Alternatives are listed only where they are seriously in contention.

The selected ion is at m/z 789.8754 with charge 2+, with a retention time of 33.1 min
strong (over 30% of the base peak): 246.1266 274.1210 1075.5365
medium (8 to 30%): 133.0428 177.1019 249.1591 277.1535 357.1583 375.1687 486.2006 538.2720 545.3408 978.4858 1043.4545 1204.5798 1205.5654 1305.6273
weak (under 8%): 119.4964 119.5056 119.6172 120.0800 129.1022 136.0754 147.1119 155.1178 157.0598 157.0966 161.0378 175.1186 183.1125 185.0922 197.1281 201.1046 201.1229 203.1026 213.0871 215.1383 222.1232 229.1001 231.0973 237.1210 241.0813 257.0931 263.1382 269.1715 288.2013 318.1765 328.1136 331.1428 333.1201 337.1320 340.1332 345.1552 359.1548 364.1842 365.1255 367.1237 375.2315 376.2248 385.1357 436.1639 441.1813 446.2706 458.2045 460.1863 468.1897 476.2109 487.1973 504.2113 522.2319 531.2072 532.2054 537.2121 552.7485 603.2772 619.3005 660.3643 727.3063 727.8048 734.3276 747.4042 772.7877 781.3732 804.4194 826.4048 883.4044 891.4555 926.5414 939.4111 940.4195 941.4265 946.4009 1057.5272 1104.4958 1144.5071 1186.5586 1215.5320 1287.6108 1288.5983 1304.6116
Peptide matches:
1) C[Carbamidomethyl]LTEPSSGSDVASIR [very high, 99%]
PTMs: carbamidomethylation on C1; Elemental formula: C63H107N19O26S; Error: +0.5 ppm; Explained intensity: 68%; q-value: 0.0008; Precursor neutral mass: 1577.736 Da; Stretches of unproven order: C1-L2
Interpreted peaks: 1075.5365 (y11) | 246.1266 (a2) | 274.1210 (b2) | 357.1583 (b3-H2O) | 375.1687 (b3) | 1305.6273 (y13) | 545.3408 (y5) | 1204.5798 (y12) | 133.0428 (a1) | 486.2006 (b4-H2O) | 538.2720 (y11^2) | 978.4858 (y10) | 804.4194 (y8) | 504.2113 (b4) | 891.4555 (y9) | 175.1186 (y1) | 231.0973 (int TE) | 183.1125 (int SI-H2O) | 1057.5272 (y11-H2O) | 213.0871 (int TE-H2O) | 446.2706 (y4) | 375.2315 (y3) | 185.0922 (int PS) | 747.4042 (y7) | 1186.5586 (y12-H2O) | 203.1026 (int TE-CO) | 215.1383 (int LT) | 1287.6108 (y13-H2O) | 359.1548 (int GSDV) | 531.2072 (int PSSGSD) | 660.3643 (y6) | 1288.5983 (y13-NH3) | 201.1229 (int SI) | 197.1281 (int LT-H2O) | 157.0966 (int PS-CO) | 288.2013 (y2)

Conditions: Sample conditions: material: liver. The proteins were cleaved with trypsin. Fragmented using HCD.